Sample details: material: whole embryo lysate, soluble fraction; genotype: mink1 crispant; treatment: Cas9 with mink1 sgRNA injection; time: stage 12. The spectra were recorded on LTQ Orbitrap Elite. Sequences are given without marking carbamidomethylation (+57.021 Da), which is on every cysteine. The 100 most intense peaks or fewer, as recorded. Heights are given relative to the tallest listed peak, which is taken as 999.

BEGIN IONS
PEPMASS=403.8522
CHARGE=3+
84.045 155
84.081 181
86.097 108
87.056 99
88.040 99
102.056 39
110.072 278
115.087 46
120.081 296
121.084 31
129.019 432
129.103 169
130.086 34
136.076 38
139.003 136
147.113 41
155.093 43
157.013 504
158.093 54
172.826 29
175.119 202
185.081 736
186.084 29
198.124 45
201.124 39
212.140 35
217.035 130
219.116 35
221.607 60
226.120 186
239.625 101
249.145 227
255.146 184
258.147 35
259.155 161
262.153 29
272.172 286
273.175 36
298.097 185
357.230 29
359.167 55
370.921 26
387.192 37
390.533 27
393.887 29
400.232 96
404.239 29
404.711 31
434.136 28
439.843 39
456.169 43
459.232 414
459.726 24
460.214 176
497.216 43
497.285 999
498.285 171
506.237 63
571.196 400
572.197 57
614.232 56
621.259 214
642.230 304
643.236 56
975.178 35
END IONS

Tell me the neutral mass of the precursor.
The m/z less the proton mass (1.00728), all multiplied by 3, is 1208.535 Da.

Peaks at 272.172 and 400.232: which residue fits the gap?
The gap equals 128.060 and corresponds to glutamine (Q), which has a residue mass of 128.059.

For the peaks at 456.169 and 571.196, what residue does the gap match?
Gap: 115.027 | Match: aspartate (D) | Residue mass: 115.027

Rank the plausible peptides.
HCSADAAPQPR - very high

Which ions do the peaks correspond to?
84.045	immonium Q-NH3
88.040	immonium D
110.072	immonium H
158.093	y_1-NH3
175.119	y_1
249.145	y_4++
255.146	y_2-NH3
272.172	y_2
273.175	y_2 M+1
298.097	b_2
400.232	y_3
434.136	int(CSAD)
456.169	b_4
497.285	y_4
498.285	y_4 M+1
571.196	b_5
572.197	b_5 M+1
614.232	a_6
642.230	b_6
643.236	b_6 M+1

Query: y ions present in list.
y1, y2, y3 and y4.

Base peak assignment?
Ion y_4 is the peak at m/z 497.285: the last 4 residues (PQPR), charge 1+.

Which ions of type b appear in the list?
b2, b4, b5 and b6.